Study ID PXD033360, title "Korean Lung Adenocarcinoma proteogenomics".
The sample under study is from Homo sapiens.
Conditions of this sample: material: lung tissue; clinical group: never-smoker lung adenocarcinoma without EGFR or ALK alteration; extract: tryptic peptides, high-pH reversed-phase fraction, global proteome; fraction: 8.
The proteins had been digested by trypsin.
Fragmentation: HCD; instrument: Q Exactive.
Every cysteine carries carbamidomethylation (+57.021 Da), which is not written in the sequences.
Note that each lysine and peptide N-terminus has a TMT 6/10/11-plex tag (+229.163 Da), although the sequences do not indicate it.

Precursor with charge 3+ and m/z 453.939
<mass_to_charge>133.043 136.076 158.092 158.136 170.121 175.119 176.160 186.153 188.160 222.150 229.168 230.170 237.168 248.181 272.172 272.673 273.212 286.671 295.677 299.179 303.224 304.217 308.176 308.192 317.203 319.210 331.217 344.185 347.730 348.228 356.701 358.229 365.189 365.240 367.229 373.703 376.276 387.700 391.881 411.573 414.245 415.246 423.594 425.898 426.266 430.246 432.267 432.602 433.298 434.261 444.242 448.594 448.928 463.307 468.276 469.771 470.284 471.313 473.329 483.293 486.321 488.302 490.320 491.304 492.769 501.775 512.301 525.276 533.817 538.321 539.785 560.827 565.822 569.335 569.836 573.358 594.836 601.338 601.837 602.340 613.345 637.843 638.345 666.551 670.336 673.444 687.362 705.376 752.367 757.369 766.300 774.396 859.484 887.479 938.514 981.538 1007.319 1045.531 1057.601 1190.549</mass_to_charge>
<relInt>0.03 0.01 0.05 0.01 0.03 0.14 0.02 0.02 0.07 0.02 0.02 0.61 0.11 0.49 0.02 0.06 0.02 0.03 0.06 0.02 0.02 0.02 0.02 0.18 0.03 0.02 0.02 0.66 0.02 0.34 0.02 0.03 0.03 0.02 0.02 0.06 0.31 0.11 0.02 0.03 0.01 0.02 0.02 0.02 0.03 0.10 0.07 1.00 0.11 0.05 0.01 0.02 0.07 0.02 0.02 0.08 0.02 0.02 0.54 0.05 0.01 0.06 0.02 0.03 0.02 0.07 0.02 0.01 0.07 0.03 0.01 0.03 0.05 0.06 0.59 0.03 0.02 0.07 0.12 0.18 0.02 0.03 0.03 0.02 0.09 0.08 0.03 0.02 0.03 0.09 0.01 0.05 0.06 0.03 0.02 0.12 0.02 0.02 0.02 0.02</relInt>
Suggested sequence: GREDSLPK
Confidence: near certain
Modified residues: only the fixed ones; Monoisotopic mass: 1358.7924 Da; Share of listed intensity explained: 34%; Order not shown by the fragments: G1-R2
What each peak is: [(376.276, "y1 +K"), (473.329, "y2 +P"), (237.168, "y2^2"), (673.444, "y4 +SL"), (222.150, "b2^2 +GR"), (286.671, "b3^2 +E"), (687.362, "b4 +D"), (344.185, "b4^2"), (774.396, "b5 +S"), (387.700, "b5^2"), (887.479, "b6 +L"), (444.242, "b6^2"), (492.769, "b7^2 +P"), (426.266, "b2-NH3"), (670.336, "b4-NH3"), (757.369, "b5-NH3"), (859.484, "a6"), (230.170, "tag ion")]